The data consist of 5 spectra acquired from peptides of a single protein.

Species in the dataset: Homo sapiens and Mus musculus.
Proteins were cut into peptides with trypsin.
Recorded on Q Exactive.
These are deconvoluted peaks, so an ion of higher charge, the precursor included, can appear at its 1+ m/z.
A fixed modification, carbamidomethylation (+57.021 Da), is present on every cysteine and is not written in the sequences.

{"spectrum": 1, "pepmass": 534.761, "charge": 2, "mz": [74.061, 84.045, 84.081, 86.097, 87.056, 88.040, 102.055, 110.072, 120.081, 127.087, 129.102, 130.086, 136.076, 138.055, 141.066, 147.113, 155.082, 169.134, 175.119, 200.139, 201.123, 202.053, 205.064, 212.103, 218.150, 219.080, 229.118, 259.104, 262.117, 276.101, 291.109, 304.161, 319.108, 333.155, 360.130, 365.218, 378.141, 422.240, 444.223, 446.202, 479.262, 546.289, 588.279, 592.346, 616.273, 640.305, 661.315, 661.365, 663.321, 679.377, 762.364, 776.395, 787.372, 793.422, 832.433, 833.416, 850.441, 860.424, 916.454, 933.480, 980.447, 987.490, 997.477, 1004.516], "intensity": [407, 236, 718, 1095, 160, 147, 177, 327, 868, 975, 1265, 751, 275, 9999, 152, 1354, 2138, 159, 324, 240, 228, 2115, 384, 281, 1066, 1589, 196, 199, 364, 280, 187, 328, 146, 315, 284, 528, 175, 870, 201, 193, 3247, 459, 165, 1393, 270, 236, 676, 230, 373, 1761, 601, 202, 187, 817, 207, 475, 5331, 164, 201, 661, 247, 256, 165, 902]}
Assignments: 147.113 y1 +K | 218.150 y2 +A | 365.218 y3 +F | 422.240 y4 +G | 479.262 y5 +G | 592.346 y6 +L | 679.377 y7 +S | 793.422 y8 +N | 850.441 y9 +G | 997.477 y10 +M(ox) | 219.080 b2 +AM(ox) | 276.101 b3 +G | 129.102 y1-H2O | 130.086 y1-NH3 | 200.139 y2-H2O | 201.123 y2-NH3 | 661.365 y7-H2O | 776.395 y8-NH3 | 832.433 y9-H2O | 833.416 y9-NH3 | 933.480 y10-CH4SO | 980.447 y10-NH3 | 155.082 b2-CH4SO | 212.103 b3-CH4SO | 640.305 b8-CH4SO | 787.372 b9-CH4SO | 205.064 int(M(ox)G) | 259.104 int(GNS) | 262.117 int(GGF) | 319.108 int(M(ox)GN) | 333.155 int(GGFA) | 84.081 imm(K-NH3) | 86.097 imm(L/I) | 87.056 imm(N) | 120.081 imm(F)
Peptide call: AM(ox)GNSLGGFAK
Match probability: 99%

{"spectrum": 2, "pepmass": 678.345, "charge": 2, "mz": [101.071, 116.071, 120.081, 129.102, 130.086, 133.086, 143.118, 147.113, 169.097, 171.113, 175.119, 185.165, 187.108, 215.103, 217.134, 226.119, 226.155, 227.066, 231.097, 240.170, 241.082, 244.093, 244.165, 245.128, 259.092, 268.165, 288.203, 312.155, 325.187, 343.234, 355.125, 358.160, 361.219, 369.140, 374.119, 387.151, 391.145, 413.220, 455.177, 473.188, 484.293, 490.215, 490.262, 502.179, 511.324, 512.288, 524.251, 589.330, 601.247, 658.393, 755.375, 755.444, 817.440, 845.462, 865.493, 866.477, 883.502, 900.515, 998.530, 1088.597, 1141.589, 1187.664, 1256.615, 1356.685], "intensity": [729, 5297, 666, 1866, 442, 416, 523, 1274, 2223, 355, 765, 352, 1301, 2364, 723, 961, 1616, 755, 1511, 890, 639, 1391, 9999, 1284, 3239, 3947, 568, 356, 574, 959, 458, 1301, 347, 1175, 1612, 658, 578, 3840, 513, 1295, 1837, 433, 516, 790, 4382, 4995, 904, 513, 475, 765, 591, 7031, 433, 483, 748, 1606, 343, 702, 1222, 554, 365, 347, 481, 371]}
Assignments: 147.113 y1 +K | 244.165 y2 +P | 343.234 y3 +V | 511.324 y5 +PA | 658.393 y6 +F | 755.444 y7 +P | 883.502 y8 +Q | 998.530 y9 +D | 1141.589 y10 +E(me) | 1256.615 y11 +D | 215.103 b2 +VD | 358.160 b3 +E(me) | 473.188 b4 +D | 601.247 b5 +Q | 129.102 y1-H2O | 130.086 y1-NH3 | 226.155 y2-H2O | 866.477 y8-NH3 | 455.177 b4-H2O | 187.108 a2 | 143.118 int(AV-CO) | 169.097 int(PA) | 171.113 int(AV) | 217.134 int(PF-CO) | 226.119 int(QP) | 231.097 int(DE(me)-CO) | 241.082 int(DE(me)-H2O) | 244.093 int(DQ) | 245.128 int(PF) | 259.092 int(DE(me)) | 268.165 int(PAV) | 369.140 int(E(me)DQ-H2O) | 374.119 int(DE(me)D) | 387.151 int(E(me)DQ) | 413.220 int(PFPA) | 502.179 int(DE(me)DQ) | 512.288 int(PFPAV) | 101.071 imm(Q) | 120.081 imm(F)
Peptide call: VDE(me)DQPFPAVPK
Match probability: 90%

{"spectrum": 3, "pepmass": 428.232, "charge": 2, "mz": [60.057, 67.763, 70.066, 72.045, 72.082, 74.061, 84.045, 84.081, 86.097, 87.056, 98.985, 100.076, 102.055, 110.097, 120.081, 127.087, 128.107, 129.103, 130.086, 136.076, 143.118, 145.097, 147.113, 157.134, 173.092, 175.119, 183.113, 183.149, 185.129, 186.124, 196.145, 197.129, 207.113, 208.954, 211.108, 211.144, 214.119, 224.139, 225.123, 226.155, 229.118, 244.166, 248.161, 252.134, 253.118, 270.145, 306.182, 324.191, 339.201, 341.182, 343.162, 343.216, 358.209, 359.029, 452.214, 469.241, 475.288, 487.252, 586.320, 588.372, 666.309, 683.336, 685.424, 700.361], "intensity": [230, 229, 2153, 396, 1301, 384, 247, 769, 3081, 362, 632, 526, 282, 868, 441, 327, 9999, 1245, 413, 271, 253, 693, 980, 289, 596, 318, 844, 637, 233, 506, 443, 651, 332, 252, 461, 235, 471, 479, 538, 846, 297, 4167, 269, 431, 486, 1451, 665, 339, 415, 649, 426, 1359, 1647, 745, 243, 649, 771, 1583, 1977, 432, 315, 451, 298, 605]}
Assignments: 147.113 y1 +K | 244.166 y2 +P | 358.209 y3 +N | 487.252 y4 +E | 586.320 y5 +V | 700.361 y6 +N | 270.145 b2 +(ac)-LN | 129.103 y1-H2O | 130.086 y1-NH3 | 226.155 y2-H2O | 341.182 y3-NH3 | 469.241 y4-H2O | 683.336 y6-NH3 | 252.134 b2-H2O | 253.118 b2-NH3 | 128.107 a1 | 186.124 int(NV-CO) | 211.108 int(VE-H2O) | 214.119 int(NV) | 229.118 int(VE) | 343.162 int(NVE) | 70.066 imm(P) | 72.082 imm(V) | 84.045 imm(E-H2O) | 84.081 imm(K-NH3) | 86.097 imm(L/I) | 87.056 imm(N) | 102.055 imm(E)
Peptide call: (ac)-LNVENPK
Match probability: 85%

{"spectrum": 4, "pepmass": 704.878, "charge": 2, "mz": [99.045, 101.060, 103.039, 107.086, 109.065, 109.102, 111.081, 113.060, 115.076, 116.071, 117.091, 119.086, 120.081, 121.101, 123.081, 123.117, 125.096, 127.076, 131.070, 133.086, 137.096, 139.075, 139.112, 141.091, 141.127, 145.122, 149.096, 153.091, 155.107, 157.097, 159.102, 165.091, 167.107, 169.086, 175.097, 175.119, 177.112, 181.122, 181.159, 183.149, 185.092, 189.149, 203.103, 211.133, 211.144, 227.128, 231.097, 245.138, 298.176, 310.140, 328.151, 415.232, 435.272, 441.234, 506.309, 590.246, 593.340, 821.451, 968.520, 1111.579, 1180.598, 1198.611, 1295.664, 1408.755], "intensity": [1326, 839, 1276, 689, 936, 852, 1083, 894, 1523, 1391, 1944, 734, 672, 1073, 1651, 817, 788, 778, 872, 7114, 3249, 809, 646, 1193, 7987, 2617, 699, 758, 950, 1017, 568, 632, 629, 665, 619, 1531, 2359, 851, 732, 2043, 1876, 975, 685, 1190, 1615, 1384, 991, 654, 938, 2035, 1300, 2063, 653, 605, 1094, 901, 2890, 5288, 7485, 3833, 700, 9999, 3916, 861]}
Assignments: 175.119 y1 +R | 435.272 y3 +FL | 506.309 y4 +A | 593.340 y5 +S | 821.451 y7 +DL | 968.520 y8 +F | 1111.579 y9 +E(me) | 1198.611 y10 +S | 1295.664 y11 +P | 211.144 b2 +LP | 298.176 b3 +S | 441.234 b4 +E(me) | 1180.598 y10-H2O | 183.149 a2 | 1408.755 parent | 310.140 int(PSE(me)-H2O) | 328.151 int(PSE(me)) | 590.246 int(PSE(me)FD) | 120.081 imm(F)
Peptide call: LPSE(me)FDLSAFLR
Match probability: 90%

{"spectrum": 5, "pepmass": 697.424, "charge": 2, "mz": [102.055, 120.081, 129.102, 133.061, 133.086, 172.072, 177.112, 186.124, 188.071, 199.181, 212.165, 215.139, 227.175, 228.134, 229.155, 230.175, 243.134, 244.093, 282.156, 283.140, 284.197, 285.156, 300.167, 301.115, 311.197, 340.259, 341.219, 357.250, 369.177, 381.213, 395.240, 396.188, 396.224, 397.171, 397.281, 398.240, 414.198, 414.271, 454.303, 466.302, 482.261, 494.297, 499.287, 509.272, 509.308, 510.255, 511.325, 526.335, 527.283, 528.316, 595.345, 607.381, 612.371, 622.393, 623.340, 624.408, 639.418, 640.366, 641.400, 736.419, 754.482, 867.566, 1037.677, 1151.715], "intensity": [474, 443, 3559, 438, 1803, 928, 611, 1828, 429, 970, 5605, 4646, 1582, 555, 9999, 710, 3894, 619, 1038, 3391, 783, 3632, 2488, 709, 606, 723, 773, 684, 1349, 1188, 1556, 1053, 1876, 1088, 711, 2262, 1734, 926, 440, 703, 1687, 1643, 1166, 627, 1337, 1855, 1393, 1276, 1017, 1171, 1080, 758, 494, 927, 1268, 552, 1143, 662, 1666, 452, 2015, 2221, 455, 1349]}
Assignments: 229.155 y2 +PL | 357.250 y3 +K | 414.271 y4 +G | 528.316 y5 +N | 641.400 y6 +L | 754.482 y7 +L | 867.566 y8 +L | 1037.677 y10 +GL | 1151.715 y11 +N | 243.134 b2 +IE | 414.198 b4 +NG | 527.283 b5 +L | 640.366 b6 +L | 396.188 b4-H2O | 397.171 b4-NH3 | 509.272 b5-H2O | 510.255 b5-NH3 | 623.340 b6-NH3 | 736.419 b7-NH3 | 215.139 a2 | 499.287 a5 | 612.371 a6 | 284.197 int(GLL) | 285.156 int(NGL) | 300.167 int(NGK) | 301.115 int(ENG) | 340.259 int(LLL) | 341.219 int(LLN) | 397.281 int(GLLL) | 398.240 int(NGLL) | 454.303 int(LLLN) | 102.055 imm(E)
Peptide call: IENGLLLLNGKPL
Match probability: 99%

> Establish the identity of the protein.
Beta-galactosidase (lacZ, P00722, Escherichia coli).

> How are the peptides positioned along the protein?
LPSEFDLSAFLR (168-179), LNVENPK (294-300), IENGLLLLNGKPL (338-350), VDEDQPFPAVPK (507-518), AMGNSLGGFAK (542-552).

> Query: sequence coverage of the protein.
5% (55 of 1024 residues).